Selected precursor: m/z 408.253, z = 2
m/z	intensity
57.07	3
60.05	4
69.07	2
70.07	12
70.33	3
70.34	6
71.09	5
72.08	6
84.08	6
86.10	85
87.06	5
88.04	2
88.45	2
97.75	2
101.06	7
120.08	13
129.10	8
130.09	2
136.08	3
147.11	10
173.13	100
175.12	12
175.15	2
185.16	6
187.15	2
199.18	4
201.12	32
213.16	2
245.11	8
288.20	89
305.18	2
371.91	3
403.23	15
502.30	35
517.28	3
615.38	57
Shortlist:
* SLIVDLR (99%)
Molecular formula: C36H66N10O11 | Theoretical neutral mass: 814.4913 Da | Intensity explained: 79% | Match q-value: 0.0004 | Precursor neutral mass: 814.491 Da | Order taken from the database: S1-L2
Peak annotations:
175.12: y1 +R
288.20: y2 +L
403.23: y3 +D
502.30: y4 +V
615.38: y5 +I
201.12: b2 +SL
60.05: a1
173.13: a2
185.16: int IV-CO
213.16: int IV
72.08: immonium V
86.10: immonium L/I
88.04: immonium D

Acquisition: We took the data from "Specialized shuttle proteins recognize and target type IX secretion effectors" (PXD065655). Source species: Flavobacterium johnsoniae. Conditions of this sample: strain: CJ1827 (streptomycin-resistant derivative of ATCC 17061); material: cell lysate; medium: Casitone Yeast Extract (CYE); extract: anti-GFP co-immunoprecipitation after DSSO cross-linking. Proteolysis was carried out with trypsin. The measurements were made on Q Exactive Plus. Fragment m/z values are singly charged equivalents where a charge could be assigned, and as recorded otherwise.